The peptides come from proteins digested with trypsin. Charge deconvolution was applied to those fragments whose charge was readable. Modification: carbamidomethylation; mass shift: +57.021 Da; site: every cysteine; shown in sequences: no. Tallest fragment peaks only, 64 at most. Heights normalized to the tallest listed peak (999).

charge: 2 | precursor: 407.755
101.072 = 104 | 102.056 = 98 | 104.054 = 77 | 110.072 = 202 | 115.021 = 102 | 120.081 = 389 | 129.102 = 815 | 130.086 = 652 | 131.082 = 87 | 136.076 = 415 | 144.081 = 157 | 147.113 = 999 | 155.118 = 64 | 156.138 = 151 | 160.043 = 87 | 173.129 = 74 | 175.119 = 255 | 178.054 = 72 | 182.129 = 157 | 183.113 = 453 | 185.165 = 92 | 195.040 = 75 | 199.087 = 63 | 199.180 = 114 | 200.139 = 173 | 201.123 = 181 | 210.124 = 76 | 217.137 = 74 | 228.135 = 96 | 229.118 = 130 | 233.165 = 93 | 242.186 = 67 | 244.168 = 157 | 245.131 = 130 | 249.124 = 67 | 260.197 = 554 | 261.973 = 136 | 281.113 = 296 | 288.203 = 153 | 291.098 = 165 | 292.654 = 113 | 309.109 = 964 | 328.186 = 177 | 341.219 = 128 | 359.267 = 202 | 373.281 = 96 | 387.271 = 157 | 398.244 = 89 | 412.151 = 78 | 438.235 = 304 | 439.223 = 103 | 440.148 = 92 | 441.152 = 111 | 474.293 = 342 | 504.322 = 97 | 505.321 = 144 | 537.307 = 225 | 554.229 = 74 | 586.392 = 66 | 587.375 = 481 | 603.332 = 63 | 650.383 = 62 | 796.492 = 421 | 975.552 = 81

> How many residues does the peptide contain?
Number of residues: 7.

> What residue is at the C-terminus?
Lysine (K)

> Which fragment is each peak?
y1 +K at 147.113, y2 +L at 260.197, y3 +V at 359.267, y4 +D at 474.293, y5 +L at 587.375, b2 +QV at 228.135, b3 +L at 341.219, y1-H2O at 129.102, y1-NH3 at 130.086, y2-H2O at 242.186, b2-H2O at 210.124, b4-H2O at 438.235, b4-NH3 at 439.223, b5-H2O at 537.307, b6-H2O at 650.383, a1 at 101.072, a2 at 200.139, int. VLD at 328.186

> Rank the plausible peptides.
QVLDVLK
How sure: very likely, 90%
Alternative assignments: QVLDVIK (long shot, 5%)
The sequence fits with Ile and with Leu.

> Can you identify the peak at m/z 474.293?
m/z 474.293 is identified as y4, representing the last 4 residues (DVLK), charge 1+.